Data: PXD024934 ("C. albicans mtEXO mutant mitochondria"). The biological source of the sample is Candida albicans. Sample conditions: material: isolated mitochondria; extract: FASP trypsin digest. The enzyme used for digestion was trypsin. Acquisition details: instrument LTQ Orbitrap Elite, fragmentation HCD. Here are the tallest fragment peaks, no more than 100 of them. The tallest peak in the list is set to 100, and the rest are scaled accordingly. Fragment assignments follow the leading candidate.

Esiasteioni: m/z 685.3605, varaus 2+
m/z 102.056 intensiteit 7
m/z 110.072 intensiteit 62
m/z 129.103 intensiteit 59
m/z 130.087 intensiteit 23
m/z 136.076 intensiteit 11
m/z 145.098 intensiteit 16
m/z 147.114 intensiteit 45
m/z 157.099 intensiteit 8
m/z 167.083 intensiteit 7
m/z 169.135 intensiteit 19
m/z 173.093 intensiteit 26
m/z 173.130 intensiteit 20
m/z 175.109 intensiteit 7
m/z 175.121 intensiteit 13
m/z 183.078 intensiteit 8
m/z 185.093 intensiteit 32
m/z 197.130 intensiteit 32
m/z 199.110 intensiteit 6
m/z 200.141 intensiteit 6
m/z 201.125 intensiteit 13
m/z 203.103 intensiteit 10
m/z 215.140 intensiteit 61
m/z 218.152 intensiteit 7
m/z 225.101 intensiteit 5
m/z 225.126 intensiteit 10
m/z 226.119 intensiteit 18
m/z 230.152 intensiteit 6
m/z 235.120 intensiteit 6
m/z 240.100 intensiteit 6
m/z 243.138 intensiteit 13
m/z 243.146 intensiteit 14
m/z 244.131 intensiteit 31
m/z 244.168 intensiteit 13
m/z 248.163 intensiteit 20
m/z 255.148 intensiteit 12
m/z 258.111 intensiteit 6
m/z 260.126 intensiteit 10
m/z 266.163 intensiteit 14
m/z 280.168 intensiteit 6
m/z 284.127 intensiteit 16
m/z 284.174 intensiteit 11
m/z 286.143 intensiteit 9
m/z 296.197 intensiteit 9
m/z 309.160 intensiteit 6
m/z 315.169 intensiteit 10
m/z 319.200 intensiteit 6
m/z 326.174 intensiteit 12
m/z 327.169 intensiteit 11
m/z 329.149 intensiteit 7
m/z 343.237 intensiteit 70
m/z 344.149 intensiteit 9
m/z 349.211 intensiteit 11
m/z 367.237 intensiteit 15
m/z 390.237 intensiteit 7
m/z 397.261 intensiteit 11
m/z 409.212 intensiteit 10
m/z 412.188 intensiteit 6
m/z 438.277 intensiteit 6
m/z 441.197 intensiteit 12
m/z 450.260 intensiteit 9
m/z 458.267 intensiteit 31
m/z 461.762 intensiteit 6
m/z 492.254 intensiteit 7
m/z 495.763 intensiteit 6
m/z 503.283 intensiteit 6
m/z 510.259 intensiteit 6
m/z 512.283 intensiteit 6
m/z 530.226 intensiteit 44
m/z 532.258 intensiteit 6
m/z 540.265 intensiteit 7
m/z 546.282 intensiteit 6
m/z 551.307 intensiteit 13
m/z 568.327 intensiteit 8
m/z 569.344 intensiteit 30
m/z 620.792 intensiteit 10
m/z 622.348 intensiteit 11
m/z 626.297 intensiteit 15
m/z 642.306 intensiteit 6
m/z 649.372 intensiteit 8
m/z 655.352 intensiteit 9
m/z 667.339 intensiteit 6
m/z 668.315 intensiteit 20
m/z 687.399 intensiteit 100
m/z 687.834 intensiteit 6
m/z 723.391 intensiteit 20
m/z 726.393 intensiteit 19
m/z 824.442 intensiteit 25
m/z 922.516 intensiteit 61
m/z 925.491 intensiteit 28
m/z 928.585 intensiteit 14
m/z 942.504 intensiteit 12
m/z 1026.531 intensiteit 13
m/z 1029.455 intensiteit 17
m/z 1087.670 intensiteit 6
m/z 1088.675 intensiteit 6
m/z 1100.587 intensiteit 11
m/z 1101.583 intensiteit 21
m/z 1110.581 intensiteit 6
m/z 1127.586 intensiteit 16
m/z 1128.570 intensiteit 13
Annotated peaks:
- 147.114: y1 +K
- 248.163: y2 +T
- 349.211: y3 +T
- 450.260: y4 +T
- 551.307: y5 +T
- 622.348: y6 +A
- 723.391: y7 +T
- 824.442: y8 +T
- 925.491: y9 +T
- 1026.531: y10 +T
- 1127.586: y11 +T
- 243.138: b2 +EL
- 546.282: b5 +TTT
- 129.103: y1-H2O
- 130.087: y1-NH3
- 230.152: y2-H2O
- 225.126: b2-H2O
- 326.174: b3-H2O
- 102.056: a1
- 215.140: a2
Candidate peptides: {"ELTTTTTATTTTK": 0.99}
Calculated mass: 1368.6984 Da
Intensity explained: 25%
Bonds covered: 11 of 12
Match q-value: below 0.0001
Protein match: PhoD-like phosphatase domain-containing protein (CAALFM_C504950CA, A0A1D8PP33)
Residues: 409-421
Species: Candida albicans
Order not fixed by the main ion series: E1-L2